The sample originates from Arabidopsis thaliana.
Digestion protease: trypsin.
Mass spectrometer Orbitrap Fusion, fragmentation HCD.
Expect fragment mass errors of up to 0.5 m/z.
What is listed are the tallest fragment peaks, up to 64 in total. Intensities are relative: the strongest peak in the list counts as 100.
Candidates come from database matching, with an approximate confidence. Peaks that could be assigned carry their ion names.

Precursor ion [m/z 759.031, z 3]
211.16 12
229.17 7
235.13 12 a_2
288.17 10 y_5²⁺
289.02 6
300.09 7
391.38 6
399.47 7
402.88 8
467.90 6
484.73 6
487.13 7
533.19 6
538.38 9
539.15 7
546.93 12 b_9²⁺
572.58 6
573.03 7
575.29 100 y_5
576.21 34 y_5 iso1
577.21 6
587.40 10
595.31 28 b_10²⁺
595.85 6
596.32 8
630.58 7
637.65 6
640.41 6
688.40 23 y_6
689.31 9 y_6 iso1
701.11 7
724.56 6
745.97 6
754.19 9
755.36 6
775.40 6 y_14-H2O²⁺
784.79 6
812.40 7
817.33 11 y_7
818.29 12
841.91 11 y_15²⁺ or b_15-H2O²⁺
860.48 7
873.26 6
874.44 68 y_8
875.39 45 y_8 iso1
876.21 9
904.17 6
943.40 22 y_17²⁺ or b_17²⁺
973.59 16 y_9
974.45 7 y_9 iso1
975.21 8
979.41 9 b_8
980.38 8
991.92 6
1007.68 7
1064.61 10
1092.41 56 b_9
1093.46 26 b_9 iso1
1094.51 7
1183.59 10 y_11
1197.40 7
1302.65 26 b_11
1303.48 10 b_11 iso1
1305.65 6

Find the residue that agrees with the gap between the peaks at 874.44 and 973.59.
It works out to 99.15, which fits valine (V) (residue mass 99.07).

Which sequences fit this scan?
DFQSDDRDLPLVGEIPSSER
ID confidence: secure, 99%

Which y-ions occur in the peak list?
y5, y6, y7, y8, y9 and y11.

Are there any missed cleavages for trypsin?
1 (after R7).

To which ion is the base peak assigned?
The peak at m/z 575.29 is y_5: the last 5 residues (PSSER), charge 1+.